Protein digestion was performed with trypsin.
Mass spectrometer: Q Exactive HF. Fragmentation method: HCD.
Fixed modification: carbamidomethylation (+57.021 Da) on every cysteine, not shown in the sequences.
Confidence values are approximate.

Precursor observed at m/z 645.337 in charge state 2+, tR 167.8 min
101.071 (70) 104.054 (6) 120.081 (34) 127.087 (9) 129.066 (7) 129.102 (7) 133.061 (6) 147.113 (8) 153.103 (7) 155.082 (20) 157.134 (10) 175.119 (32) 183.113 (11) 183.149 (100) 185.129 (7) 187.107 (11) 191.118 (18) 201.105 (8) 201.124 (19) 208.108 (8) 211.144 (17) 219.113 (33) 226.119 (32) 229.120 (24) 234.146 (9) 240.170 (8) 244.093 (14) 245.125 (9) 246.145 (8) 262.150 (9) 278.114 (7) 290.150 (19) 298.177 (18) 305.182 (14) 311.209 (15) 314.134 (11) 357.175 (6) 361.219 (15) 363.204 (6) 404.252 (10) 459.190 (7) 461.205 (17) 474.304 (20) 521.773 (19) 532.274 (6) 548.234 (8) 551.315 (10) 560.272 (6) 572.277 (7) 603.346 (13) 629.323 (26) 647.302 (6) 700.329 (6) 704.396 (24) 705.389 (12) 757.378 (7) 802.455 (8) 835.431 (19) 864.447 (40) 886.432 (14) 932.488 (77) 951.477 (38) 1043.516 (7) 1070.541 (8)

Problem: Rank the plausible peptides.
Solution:
1. AGPISPSEFVASK [0.99]

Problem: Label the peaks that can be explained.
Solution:
m/z 147.113: y1 +K
m/z 234.146: y2 +S
m/z 305.182: y3 +A
m/z 404.252: y4 +V
m/z 551.315: y5 +F
m/z 864.447: y8 +PSE
m/z 951.477: y9 +S
m/z 129.066: b2 +AG
m/z 226.119: b3 +P
m/z 886.432: b9
m/z 129.102: y1-H2O
m/z 208.108: b3-H2O
m/z 101.071: a2
m/z 298.177: internal PIS
m/z 314.134: internal PSE
m/z 461.205: internal PSEF
m/z 560.272: internal PSEFV
m/z 120.081: immonium F
Further peaks fit a co-eluting peptide: LDQPMTEIVSR [z=2] - y1 175.119, b2 229.120, y2 262.150, b3 357.175, y3 361.219, y4 474.304, y5 603.346, y6 704.396, y7 835.431, y8 932.488